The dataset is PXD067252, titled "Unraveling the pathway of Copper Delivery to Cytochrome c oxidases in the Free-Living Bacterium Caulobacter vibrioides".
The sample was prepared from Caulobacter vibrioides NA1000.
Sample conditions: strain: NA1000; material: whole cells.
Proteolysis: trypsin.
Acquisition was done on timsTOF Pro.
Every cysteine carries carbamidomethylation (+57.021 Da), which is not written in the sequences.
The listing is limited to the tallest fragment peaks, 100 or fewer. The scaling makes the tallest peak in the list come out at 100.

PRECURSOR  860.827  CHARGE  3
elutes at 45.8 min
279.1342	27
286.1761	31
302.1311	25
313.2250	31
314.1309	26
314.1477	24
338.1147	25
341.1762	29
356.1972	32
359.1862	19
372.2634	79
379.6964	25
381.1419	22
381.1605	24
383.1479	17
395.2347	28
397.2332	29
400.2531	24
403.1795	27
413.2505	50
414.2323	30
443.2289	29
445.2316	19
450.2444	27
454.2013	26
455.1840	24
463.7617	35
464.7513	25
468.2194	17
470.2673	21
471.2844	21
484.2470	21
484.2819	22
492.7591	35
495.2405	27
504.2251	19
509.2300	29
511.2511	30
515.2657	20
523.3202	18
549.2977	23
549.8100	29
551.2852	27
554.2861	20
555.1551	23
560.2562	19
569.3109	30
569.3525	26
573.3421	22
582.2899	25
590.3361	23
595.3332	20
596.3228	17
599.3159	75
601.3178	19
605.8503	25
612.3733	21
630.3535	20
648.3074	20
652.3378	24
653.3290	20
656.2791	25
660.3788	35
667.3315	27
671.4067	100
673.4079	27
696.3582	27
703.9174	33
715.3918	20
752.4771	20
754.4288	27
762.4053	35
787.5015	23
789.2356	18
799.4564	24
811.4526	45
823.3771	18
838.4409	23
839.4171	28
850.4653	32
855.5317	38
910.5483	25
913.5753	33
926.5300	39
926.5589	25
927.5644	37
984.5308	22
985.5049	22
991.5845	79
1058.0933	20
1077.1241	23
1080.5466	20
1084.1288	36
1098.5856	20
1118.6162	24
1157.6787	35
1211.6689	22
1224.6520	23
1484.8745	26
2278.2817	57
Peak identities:
| m/z | ion |
|---|---|
| 671.4067 | y_6 |
| 372.2634 | y_3 |
| 991.5845 | y_20++ |
| 599.3159 | b_6 |
| 2278.2817 | y_23-NH3 |
| 855.5317 | y_8 |
| 1084.1288 | y_22++ |
| 286.1761 | b_3 |
| 414.2323 | b_4 |
| 511.2511 | b_5-NH3 |
| 839.4171 | b_9-NH3 |
| 582.2899 | b_6-NH3 |
| 926.5589 | y_9 |
| 314.1477 | internal QNA |
| 652.3378 | b_7-H2O |
| 838.4409 | b_9-H2O |
| 653.3290 | b_7-NH3 |
| 445.2316 | internal ITTE |
Assignment: TALQNAASVAGLLITTEAAIVEAPKK, very likely
Modified residues: none | Monoisotopic mass: 2579.4534 Da | Explained intensity: 26% | Bond coverage: 7 of 25 | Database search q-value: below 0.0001 | Source protein: Chaperonin GroEL (groEL, B8H163) | Residues: 503-528 | Order not shown by the fragments: T1-L3, N5-A6, A7-E17, A19-I20, V21-A23, P24-K26